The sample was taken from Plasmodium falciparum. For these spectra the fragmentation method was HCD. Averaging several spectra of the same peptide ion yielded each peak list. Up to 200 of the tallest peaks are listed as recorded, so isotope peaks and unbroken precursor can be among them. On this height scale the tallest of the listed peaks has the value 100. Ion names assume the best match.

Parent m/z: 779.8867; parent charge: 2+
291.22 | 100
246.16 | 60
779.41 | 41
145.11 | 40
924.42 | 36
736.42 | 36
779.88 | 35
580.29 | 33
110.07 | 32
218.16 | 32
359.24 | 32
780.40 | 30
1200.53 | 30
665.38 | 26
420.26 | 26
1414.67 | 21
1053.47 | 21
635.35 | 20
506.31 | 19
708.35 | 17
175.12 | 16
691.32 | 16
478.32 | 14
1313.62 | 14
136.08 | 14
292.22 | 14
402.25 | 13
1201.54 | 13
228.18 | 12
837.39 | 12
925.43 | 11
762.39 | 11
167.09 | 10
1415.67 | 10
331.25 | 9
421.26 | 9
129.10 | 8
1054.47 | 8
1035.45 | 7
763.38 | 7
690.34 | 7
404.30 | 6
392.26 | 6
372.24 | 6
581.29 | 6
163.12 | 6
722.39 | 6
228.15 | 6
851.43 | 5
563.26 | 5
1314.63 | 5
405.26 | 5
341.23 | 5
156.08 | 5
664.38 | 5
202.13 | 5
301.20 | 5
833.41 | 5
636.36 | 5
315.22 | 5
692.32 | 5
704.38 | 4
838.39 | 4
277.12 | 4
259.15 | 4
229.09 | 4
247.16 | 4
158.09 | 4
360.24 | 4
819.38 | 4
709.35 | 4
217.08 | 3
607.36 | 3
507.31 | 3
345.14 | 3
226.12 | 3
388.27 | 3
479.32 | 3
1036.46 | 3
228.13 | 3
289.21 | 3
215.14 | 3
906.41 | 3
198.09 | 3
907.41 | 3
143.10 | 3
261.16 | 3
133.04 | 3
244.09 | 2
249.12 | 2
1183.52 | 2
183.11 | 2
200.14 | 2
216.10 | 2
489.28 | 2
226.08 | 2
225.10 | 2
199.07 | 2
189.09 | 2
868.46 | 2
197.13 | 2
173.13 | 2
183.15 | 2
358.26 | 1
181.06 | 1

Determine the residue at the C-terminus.
Lysine, symbol K.

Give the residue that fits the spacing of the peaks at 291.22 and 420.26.
Subtraction gives 129.04, which matches the residue mass of glutamate (E) (129.04).

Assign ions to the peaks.
y1 at 291.22, y2 at 420.26, y3 at 580.29, y4 at 708.35, y5 at 837.39, y6 at 924.42, y7 at 1053.47, y8 at 1200.53, y9 at 1313.62, b1 at 246.16, b2 at 359.24, b3 at 506.31, b4 at 635.35, b5 at 722.39, b6 at 851.43, y2-H2O at 402.25, y3-NH3 at 563.26, y4-H2O at 690.34, y4-NH3 at 691.32, y5-H2O at 819.38, y6-H2O at 906.41, y7-H2O at 1035.45, y8-NH3 at 1183.52, b2-H2O at 341.23, b5-H2O at 704.38, b6-H2O at 833.41, a1 at 218.16, a2 at 331.25, a3 at 478.32, a4 at 607.36, precursor^2 at 779.88, internal ES-CO at 189.09, internal ES-H2O at 199.07, internal ES at 217.08, internal FE-CO at 249.12, internal IF at 261.16, internal FE at 277.12, internal SEQ at 345.14, C(cam) immonium at 133.04, intact tag at 145.11, b1 iso1 at 247.16, y1 iso1 at 292.22, b2 iso1 at 360.24, y2 iso1 at 421.26, a3 iso1 at 479.32, b3 iso1 at 507.31, y3 iso1 at 581.29, b4 iso1 at 636.36, y4-NH3 iso1 at 692.32, y4 iso1 at 709.35, precursor^2 iso1 at 780.40, y5 iso1 at 838.39, y6-H2O iso1 at 907.41, y6 iso1 at 925.43, y7-H2O iso1 at 1036.46, y7 iso1 at 1054.47, y8 iso1 at 1201.54, y9 iso1 at 1314.63

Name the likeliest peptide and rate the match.
1. (+144.10)-TIFESEQC(+57.02)EK(+144.10): confident

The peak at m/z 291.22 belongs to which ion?
Assignment for m/z 291.22: y1, i.e. the last residue (K), charge 1+.

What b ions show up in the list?
b1, b2, b3, b4, b5 and b6.

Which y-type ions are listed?
y1, y2, y3, y4, y5, y6, y7, y8 and y9.